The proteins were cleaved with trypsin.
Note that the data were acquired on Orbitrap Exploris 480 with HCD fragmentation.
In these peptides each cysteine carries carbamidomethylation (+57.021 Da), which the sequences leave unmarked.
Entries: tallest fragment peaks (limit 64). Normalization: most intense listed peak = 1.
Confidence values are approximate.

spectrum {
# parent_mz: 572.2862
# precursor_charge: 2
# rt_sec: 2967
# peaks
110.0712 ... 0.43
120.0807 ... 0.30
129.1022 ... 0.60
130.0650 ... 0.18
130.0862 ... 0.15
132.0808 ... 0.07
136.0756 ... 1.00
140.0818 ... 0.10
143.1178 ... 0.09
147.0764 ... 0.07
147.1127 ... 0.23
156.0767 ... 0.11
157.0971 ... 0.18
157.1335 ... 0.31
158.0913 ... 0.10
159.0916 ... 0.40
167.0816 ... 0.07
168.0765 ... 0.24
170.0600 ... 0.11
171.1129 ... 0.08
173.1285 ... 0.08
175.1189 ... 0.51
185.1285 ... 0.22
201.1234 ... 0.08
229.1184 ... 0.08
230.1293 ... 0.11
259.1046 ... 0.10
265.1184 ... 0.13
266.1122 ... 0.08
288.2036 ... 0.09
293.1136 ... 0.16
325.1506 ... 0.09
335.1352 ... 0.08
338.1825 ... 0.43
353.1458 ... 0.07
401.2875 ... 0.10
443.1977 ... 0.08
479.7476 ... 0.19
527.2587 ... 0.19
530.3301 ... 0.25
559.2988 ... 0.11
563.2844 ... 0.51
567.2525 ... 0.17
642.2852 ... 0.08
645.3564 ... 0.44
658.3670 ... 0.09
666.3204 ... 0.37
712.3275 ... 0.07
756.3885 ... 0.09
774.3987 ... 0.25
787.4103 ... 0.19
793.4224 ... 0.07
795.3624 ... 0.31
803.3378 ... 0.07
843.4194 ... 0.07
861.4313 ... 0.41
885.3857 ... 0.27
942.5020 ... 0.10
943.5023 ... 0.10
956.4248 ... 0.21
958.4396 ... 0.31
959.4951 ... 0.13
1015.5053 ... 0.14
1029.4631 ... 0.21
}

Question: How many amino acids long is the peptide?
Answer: It has 10 residues.

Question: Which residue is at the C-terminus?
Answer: It is arginine (R).

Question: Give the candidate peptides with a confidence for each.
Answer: QGPSEDELLR 99%

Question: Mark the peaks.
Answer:
175.1189 y1
288.2036 y2
401.2875 y3
530.3301 y4
645.3564 y5
774.3987 y6
861.4313 y7
479.7476 y8 2+
1015.5053 y9
756.3885 y6-H2O
843.4194 y7-H2O
168.0765 b2-H2O
266.1122 b3-NH3
353.1458 b4-NH3
158.0913 a2
563.2844 p-H2O 2+
Probably mixed in: LAYEVNDYR, charge 2, m/z 571.78; its peaks: b2 185.1285, y2 338.1825, y4 567.2525, y5 666.3204, y6 795.3624, y8 1029.4631